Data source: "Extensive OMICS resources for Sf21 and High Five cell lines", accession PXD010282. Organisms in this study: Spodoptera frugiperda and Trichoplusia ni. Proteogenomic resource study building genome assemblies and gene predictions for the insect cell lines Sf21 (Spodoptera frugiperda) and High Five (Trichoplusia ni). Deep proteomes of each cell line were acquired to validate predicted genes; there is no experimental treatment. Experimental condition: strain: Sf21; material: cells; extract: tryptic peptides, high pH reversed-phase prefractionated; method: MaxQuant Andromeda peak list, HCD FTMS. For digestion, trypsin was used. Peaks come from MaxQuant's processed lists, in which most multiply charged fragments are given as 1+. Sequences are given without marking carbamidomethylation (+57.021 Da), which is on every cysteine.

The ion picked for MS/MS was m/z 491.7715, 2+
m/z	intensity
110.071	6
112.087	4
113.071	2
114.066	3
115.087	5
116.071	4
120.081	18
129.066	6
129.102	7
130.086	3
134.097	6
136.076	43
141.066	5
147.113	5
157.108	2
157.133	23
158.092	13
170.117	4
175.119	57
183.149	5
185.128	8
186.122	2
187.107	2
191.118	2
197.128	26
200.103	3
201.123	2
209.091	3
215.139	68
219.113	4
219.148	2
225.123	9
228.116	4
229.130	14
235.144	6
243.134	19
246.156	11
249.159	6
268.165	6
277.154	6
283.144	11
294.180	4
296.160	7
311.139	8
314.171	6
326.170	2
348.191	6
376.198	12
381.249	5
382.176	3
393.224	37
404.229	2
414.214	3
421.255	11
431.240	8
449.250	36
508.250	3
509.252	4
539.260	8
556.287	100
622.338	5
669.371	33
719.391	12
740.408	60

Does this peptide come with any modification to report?
Modifications to report: none.

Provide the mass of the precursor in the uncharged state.
981.528 Da; that is (m/z − 1.00728) times 2.

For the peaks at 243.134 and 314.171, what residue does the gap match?
Difference 71.037, in line with alanine (A) (residue mass 71.037).

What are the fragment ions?
175.119 y1, 246.156 y2, 393.224 y3, 556.287 y4, 669.371 y5, 740.408 y6, 243.134 b2, 314.171 b3, 157.108 y1-H2O, 158.092 y1-NH3, 229.130 y2-NH3, 376.198 y3-NH3, 539.260 y4-NH3, 225.123 b2-H2O, 296.160 b3-H2O, 215.139 a2, 157.133 internal-LA-CO, 185.128 internal-LA, 191.118 internal-FA-CO, 219.113 internal-FA, 249.159 internal-IY-CO, 277.154 internal-IY, 283.144 internal-YF-CO, 311.139 internal-YF, 348.191 internal-AIY, 382.176 internal-YFA, 112.087 R-NH3 immonium, 120.081 F immonium, 136.076 Y immonium

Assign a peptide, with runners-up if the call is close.
* ELAIYFAR: 0.99

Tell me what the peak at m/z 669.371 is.
The signal at m/z 669.371 is annotated y5: the last 5 residues (IYFAR), charge 1+.

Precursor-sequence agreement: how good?
Since the calculated m/z is 491.7715, the error works out to +0.1 ppm.

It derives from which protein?
TELO2-interacting protein 1 homolog isoform X1 (LOC118269859, A0A9R0ED42, Spodoptera frugiperda), residues 320 to 327.